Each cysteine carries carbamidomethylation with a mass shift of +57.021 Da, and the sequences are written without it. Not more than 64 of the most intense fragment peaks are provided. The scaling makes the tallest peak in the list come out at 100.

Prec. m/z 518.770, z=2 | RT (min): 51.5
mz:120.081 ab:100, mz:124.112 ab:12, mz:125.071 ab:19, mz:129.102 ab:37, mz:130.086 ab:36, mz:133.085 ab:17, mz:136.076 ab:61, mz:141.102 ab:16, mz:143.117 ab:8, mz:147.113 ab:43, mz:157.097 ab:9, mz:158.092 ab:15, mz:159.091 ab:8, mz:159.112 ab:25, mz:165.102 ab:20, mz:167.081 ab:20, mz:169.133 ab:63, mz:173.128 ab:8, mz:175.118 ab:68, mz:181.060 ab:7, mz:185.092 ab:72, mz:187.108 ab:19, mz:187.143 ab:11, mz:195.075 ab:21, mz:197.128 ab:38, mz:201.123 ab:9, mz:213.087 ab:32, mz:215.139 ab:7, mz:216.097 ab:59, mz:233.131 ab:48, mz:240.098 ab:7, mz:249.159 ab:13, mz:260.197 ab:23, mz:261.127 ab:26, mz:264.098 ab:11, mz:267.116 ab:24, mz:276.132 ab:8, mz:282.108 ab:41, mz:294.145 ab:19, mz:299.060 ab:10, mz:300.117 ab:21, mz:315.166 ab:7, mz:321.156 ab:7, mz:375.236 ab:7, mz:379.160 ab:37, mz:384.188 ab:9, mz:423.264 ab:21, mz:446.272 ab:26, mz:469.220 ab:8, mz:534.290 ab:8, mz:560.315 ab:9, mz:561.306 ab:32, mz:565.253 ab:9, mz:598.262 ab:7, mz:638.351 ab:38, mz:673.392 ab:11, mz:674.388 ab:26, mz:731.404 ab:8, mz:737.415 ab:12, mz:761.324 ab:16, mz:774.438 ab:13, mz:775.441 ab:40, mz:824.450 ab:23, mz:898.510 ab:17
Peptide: DPSVSQYIK (99%)
Calculated monoisotopic mass: 1035.5237 Da | Matched intensity: 36% | From protein: Lipoprotein (PMI0112, B4EU50) | Residues: 180-188 | Stretches of unproven order: D1-P2, S5-Q6
Ion assignments: a2 = 185.092, imm Y = 136.076, y1 = 147.113, b3-18 = 282.108, y5 = 638.351, y1-18 = 129.102, int. SQY = 379.160, y1-17 = 130.086, b2 = 213.087, y2 = 260.197, y7 = 824.450, b2-18 = 195.075, y3 = 423.264, b3 = 300.117, y6 = 737.415, y4-17 = 534.290, int. VSQ = 315.166

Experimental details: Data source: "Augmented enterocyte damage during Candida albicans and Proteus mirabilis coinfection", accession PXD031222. The study's record names Candida albicans and Proteus mirabilis HI4320. Sample details: strain: HI4320; medium: KBM cell culture medium; treatment: none (unconditioned medium); time: 5 h. The peptides come from proteins digested with trypsin. Instrument of acquisition: Q Exactive HF.